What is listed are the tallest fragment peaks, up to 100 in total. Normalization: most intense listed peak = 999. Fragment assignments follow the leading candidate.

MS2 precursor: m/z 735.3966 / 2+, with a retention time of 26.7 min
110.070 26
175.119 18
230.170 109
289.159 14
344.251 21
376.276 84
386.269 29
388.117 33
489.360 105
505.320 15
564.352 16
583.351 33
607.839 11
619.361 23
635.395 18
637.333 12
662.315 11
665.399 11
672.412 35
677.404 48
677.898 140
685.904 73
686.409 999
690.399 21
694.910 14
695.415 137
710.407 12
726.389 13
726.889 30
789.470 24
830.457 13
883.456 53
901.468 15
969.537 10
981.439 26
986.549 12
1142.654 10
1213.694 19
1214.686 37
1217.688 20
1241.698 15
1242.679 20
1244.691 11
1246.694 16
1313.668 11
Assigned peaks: y1 +K[+229.1629] 376.28, y2 +I 489.36, y5 +NAD 789.47, b1 +[+229.1629]-R 386.27, b6 981.44, y7-H3PO4 986.55, b3-H3PO4 583.35, b6-H3PO4 883.46, parent-H3PO4^2+ 686.41, parent-H2O^2+ 726.39, parent-NH3^2+ 726.89, cleaved tag 230.17
ID: [+229.1629]-RQS[+79.9663]NADIK[+229.1629]
Reliability: 99%
Runners-up: none in contention
Modified residues: a TMT 6/10/11-plex tag on the N-terminus, phosphorylation on S3 and a TMT 6/10/11-plex tag on K8 | Calculated monoisotopic mass: 1468.7805 Da | Matched intensity: 63% | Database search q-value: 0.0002

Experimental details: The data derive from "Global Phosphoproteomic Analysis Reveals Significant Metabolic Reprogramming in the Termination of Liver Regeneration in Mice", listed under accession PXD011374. The specimen is from Mus musculus. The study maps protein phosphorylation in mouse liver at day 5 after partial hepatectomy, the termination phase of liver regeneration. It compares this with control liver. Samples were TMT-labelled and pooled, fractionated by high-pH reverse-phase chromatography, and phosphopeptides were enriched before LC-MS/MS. Cleaved with trypsin. Instrument: Q Exactive Plus (fragmentation by HCD).